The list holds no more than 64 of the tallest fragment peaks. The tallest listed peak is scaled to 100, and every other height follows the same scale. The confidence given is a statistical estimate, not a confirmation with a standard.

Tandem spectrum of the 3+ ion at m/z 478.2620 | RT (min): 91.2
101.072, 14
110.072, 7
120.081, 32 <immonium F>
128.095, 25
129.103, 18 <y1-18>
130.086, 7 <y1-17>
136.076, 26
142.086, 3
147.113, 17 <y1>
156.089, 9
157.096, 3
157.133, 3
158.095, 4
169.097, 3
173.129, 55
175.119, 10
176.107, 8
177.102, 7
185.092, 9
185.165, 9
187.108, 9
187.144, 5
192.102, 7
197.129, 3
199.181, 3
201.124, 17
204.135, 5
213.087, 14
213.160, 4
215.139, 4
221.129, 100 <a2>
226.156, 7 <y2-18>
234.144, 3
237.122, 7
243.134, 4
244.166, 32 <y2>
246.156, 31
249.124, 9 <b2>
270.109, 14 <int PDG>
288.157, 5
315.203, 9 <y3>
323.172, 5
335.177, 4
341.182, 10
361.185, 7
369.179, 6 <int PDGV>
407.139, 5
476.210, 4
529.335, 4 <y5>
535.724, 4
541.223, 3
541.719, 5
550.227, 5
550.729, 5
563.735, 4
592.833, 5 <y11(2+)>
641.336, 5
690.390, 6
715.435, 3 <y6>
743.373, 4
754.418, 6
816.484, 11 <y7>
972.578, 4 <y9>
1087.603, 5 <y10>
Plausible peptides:
1. TFPDGVTK[Carboxymethyl]TIAPK | 75%

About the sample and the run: Species listed for the study: Caenorhabditis elegans and Homo sapiens. Digest: trypsin. Run on Q Exactive HF, fragmented with HCD.